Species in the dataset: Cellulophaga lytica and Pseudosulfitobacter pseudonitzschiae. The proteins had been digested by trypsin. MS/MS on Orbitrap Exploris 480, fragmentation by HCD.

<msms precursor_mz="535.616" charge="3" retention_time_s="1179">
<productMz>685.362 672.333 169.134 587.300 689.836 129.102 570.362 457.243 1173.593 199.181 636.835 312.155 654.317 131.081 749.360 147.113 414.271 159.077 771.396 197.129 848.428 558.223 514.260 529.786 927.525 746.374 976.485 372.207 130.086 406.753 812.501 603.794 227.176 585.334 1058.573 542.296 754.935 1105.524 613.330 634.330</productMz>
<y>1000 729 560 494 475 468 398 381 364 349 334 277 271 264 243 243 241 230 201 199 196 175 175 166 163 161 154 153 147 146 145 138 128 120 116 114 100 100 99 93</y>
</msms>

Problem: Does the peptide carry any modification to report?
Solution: None.

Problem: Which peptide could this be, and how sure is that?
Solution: ILATTEQVDEMRAK
Estimated probability: 99%
Other candidates: none

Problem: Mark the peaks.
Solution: y1-H2O = 129.102 | y1-NH3 = 130.086 | y1 = 147.113 | a2 = 199.181 | b2 = 227.176 | y10++ = 603.794 | y5 = 634.330 | y11++ = 654.317 | y12++ = 689.836 | y13++ = 746.374 | y6 = 749.360 | y7 = 848.428 | y8 = 976.485 | y9 = 1105.524
Likely also present: SAAKQEGVPVDMDNKGVGPIK, charge 4, m/z 535.78; its peaks: b2 = 159.077 | y4 = 414.271 | y6 = 570.362 | b7 = 672.333 | b8 = 771.396 | y8 = 812.501 | y9 = 927.525 | y11 = 1173.593